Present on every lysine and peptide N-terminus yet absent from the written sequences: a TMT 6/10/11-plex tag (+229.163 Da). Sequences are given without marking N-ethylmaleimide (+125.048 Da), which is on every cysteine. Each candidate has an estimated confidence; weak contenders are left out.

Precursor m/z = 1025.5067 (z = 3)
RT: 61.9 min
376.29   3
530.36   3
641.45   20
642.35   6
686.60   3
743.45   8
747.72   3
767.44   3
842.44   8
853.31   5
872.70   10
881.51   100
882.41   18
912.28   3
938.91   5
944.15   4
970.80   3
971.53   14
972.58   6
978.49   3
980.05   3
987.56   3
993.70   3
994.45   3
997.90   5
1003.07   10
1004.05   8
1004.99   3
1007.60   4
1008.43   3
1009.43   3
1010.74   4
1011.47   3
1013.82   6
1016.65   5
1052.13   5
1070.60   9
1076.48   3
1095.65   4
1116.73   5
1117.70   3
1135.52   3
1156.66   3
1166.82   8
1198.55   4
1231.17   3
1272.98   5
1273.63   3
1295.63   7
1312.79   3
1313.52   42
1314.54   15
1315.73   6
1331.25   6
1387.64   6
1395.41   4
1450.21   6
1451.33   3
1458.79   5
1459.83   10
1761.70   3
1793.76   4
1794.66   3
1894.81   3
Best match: ALAEEVEVQDGPNDD(-h2o)GEMFMRPGK
Confidence: toss-up
Also possible: ALAEEVEVQDGPND(-h2o)DGEMFMRPGK (toss-up)
These differ only in where the modification sits.
Source protein: Cytochrome c1, heme protein, mitochondrial (Cyc1, Q9D0M3)
Position in protein: 147-170
Measured neutral mass: 3073.498 Da
Ions assigned (top candidate):
881.51,y14^2+
1313.52,b10 or b22-NH3^2+
641.45,y9^2+
971.53,b7
1003.07,y16^2+
872.70,y14-H2O^2+
1070.60,b8
1166.82,y19^2+
842.44,b6
743.45,b5
972.58,b7 13C
1331.25,y22^2+
1387.64,y23^2+
1272.98,b21^2+
938.91,y15^2+
1793.76,b15
1198.55,b9
1095.65,y7
1761.70,y14
376.29,y1
530.36,y3
686.60,y4
1231.17,y20^2+
1794.66,b15 13C

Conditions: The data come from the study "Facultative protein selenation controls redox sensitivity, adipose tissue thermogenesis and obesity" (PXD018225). Sample organism: Mus musculus. Enzymatic digestion was performed using trypsin. For these measurements the instrument was LTQ Orbitrap Velos and fragmentation was done by CID. MS2 resolution: low (0.5 m/z tolerance).